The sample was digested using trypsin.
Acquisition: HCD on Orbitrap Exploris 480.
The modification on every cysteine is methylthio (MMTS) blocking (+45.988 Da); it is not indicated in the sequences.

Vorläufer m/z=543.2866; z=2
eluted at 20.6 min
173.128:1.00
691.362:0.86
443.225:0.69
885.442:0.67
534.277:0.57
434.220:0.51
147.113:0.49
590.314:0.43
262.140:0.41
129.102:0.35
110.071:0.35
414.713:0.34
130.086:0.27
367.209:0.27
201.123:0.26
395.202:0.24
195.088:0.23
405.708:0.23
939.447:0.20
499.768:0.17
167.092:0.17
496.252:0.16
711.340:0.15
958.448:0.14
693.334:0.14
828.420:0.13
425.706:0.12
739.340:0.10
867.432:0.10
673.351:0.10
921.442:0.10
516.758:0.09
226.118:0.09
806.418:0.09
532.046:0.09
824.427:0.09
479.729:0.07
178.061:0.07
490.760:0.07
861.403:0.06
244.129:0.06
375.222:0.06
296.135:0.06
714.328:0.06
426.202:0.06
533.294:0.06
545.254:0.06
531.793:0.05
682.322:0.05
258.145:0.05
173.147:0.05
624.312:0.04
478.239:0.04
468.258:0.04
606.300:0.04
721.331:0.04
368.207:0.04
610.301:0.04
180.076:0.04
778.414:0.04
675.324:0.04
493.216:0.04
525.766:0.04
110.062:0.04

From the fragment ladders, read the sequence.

Since the precursor at m/z 543.2866 has charge 2+, its neutral mass is 1084.559 Da.

y ladder from the C-terminus, baseline water + proton = 19.018:
y1 147.113: +128.095 = K
y2 262.140: +115.027 = D
y3 375.222: +113.082 = L/I
y5 533.294: +158.072 = perhaps A + S, or G + T (order unknown)
y6 590.314: +57.020 = G
y7 691.362: +101.048 = T
y8 828.420: +137.058 = H
y9 885.442: +57.022 = G
The last y ion falls 200.12 short of MH+, which corresponds to perhaps L/I + S, or T + V (order unknown)

b series from the N-terminal end, starting value H+ (1.007):
b2 201.123: +200.116 = perhaps L/I + S, or T + V (order unknown)
b3 258.145: +57.022 = G
b4 395.202: +137.057 = H
b5 496.252: +101.050 = T
b(n) 610.301: +114.049 = a gap consistent with N, or G + G
b(n) 711.340: +101.039 = T
b(n) 824.427: +113.087 = L/I
b(n) 939.447: +115.020 = D
What is left from the last b ion to MH+ less water: 128.11 = K

Joining the ladders at b 610.301 and y 533.294: 57.02 = G

From these steps alone: <200.116>GHTGGTLDK. Read L as L or I.

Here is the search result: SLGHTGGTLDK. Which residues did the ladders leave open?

SL weighs 200.116, for the gap of 200.116.
Peptide mass: 1084.551 Da (calculated).

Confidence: 99%
Annotated peaks:
ion	m/z
imm(H)	110.071
y(1)-H2O	129.102
y(1)-NH3	130.086
y(1)	147.113
GH-CO internal	167.092
a(2)	173.128
GH internal	195.088
b(2)	201.123
y(2)-H2O	244.129
b(3)	258.145
y(2)	262.140
GHT internal	296.135
a(4)	367.209
y(3)	375.222
b(4)	395.202
y(8)-H2O++	405.708
y(8)++	414.713
y(9)-H2O++	434.220
y(9)++	443.225
a(5)	468.258
b(5)-H2O	478.239
y(10)-H2O++	490.760
b(5)	496.252
y(10)++	499.768
y(5)	533.294
precursor-H2O++	534.277
y(6)	590.314
b(7)	610.301
y(7)-H2O	673.351
y(7)	691.362
b(8)-H2O	693.334
b(8)	711.340
b(9)-H2O	806.418
b(9)	824.427
y(8)	828.420
y(9)-H2O	867.432
y(9)	885.442
b(10)-H2O	921.442
b(10)	939.447